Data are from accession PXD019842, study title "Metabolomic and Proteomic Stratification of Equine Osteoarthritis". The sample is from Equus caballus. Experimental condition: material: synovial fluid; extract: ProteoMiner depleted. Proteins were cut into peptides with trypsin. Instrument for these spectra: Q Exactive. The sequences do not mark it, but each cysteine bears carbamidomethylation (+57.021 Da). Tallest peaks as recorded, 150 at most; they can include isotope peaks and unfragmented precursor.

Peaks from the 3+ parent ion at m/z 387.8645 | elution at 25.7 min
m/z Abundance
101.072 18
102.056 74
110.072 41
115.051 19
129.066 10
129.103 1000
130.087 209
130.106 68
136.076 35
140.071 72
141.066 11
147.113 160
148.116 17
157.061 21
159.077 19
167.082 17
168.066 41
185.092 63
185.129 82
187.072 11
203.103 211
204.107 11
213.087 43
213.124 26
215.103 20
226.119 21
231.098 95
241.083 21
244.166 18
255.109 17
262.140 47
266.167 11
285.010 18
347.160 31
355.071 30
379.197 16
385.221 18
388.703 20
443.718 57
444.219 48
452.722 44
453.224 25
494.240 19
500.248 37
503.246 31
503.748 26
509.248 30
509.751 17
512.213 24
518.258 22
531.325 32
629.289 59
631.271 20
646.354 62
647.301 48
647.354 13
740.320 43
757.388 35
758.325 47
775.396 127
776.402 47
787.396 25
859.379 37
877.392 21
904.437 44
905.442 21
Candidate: KEEDEQQKK
How sure: almost certain
Not ruled out: n/a
Molecular formula: C47H80N14O20
Calculated mass: 1160.5673 Da
Error: +3.7 ppm
Intensity explained: 57%
Bond coverage: 4 of 8
Precursor neutral mass: 1160.572 Da
Fragment ions: y1 +K (147.113), y4 +QQK (531.325), y4 2+ (266.167), y6 +DE (775.396), y7 +E (904.437), y7 2+ (452.722), y1-H2O (129.103), y1-NH3 (130.087), y6-H2O (757.388), y6-H2O 2+ (379.197), y7-H2O 2+ (443.718), b3-H2O 2+ (185.092), internal-QQK (385.221), immonium Q (101.072), immonium E (102.056), y1-H2O iso1 (130.106), y1 iso1 (148.116), y7-H2O 2+ iso1 (444.219), y7 2+ iso1 (453.224), y6 iso1 (776.402), y7 iso1 (905.442)